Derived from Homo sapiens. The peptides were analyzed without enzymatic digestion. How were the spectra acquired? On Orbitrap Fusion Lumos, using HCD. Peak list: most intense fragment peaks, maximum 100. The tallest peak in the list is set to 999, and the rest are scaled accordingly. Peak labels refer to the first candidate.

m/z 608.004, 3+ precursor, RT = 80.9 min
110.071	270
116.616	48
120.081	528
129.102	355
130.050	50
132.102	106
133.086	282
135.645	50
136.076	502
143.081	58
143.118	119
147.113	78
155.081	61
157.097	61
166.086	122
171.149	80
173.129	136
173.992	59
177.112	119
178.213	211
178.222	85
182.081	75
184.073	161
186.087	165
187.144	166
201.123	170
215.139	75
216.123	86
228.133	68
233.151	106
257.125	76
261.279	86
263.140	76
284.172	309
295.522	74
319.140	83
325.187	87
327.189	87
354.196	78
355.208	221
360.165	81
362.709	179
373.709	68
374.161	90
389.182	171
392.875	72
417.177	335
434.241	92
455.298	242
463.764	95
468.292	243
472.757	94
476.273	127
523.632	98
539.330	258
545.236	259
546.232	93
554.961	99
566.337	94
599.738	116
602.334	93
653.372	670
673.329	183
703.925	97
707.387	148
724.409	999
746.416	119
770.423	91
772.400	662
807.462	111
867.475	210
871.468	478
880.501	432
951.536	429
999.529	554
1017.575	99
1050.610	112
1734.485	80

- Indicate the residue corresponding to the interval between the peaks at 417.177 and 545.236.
  The spacing comes out at 128.059. That corresponds to glutamine (Q), residue mass 128.059.

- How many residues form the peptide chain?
  The peptide is 18 residues long.

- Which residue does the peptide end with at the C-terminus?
  Lysine (K)

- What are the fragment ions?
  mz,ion
147.113,y1 +K
284.172,y2 +H
355.208,y3 +A
468.292,y4 +L
539.330,y5 +A
653.372,y6 +N
327.189,y6++
724.409,y7 +A
362.709,y7++
880.501,y9 +GV
951.536,y10 +A
476.273,y10++
1050.610,y11 +V
523.632,y15+++
417.177,b4
545.236,b5 +Q
673.329,b6 +K
772.400,b7 +V
871.468,b8 +V
999.529,b10 +AG
129.102,y1-H2O
707.387,y7-NH3
354.196,y7-NH3++
155.081,a2
389.182,a4
602.334,parent-NH3+++
143.081,internal AA
157.097,internal GV
186.087,internal AN
228.133,internal VAG
257.125,internal ANA
455.298,internal QKVV
110.071,immonium H
136.076,immonium Y

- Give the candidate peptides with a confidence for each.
  (pyro)-QAAYQKVVAGVANALAHK
Match confidence: 0.99
Also possible: none